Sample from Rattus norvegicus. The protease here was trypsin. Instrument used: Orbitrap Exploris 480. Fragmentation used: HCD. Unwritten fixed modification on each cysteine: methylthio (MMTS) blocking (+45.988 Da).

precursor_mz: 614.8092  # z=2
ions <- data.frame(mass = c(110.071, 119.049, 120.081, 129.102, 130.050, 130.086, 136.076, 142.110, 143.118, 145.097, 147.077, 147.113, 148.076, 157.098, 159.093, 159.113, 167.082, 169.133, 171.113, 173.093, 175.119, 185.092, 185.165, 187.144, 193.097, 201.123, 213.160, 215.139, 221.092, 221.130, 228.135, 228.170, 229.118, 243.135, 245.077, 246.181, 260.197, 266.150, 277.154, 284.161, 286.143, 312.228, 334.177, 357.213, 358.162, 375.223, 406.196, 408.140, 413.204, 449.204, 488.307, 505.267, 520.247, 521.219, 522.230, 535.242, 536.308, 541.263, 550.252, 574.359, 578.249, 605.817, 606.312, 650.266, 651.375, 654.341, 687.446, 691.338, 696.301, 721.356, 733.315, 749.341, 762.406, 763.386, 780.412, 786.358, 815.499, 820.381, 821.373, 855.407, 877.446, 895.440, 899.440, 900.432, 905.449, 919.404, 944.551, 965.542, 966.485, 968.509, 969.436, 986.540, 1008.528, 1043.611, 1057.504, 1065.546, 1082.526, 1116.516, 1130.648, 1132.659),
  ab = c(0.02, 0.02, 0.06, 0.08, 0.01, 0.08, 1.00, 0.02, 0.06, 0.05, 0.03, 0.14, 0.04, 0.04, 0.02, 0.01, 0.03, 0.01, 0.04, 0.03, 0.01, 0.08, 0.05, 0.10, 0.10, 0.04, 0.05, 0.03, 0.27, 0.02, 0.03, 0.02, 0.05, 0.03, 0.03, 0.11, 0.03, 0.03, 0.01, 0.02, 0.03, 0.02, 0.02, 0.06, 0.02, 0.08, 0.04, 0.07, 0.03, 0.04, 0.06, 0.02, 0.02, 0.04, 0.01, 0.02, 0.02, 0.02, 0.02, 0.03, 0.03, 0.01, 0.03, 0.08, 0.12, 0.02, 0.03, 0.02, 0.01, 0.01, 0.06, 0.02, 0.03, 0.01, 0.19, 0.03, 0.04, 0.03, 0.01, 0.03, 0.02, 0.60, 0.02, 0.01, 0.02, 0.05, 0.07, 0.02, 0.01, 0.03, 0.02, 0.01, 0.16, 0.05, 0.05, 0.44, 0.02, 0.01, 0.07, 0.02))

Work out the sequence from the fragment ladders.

Neutral precursor mass: 1227.604 Da, from m/z 614.8092 at charge 2+.

y ladder (C-terminus first), start = water + proton (19.018):
y1 147.113: +128.095 = K
y2 246.181: +99.068 = V
y3 375.223: +129.042 = E
y4 488.307: +113.084 = L/I
y5 651.375: +163.068 = Y
y6 780.412: +129.037 = E
y7 895.440: +115.028 = D
y8 1008.528: +113.088 = L/I
y9 1065.546: +57.018 = G
Remainder from the last y ion to MH+: 163.07 = Y

b ladder, starting at 1.007 for a proton, read from the N-terminus:
b2 221.092: +220.085 = a gap that fits G + Y (order open)
b3 334.177: +113.085 = L/I
b4 449.204: +115.027 = D
b5 578.249: +129.045 = E

YGIDEYLEVK is the matched peptide, and its calculated mass is 1227.602 Da. The mass differences alone cannot distinguish L from I.

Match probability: 0.99
Marked peaks:
136.076  imm. Y
895.440  y7
1065.546  y9
221.092  b2
780.412  y6
1008.528  y8
147.113  y1
651.375  y5
246.181  y2
193.097  a2
129.102  y1-H2O
375.223  y3
130.086  y1-NH3
408.140  DEY internal
143.118  GI-CO internal
488.307  y4
357.213  y3-H2O
229.118  ID internal
201.123  ID-CO internal
449.204  b4
406.196  EYL internal
171.113  GI internal
215.139  LE-CO internal
245.077  DE internal
243.135  LE internal
578.249  b5
762.406  y6-H2O
358.162  IDE internal
334.177  b3
535.242  EYLE internal
550.252  a5
228.170  y2-H2O
505.267  YLEV internal
277.154  YL internal
763.386  y6-NH3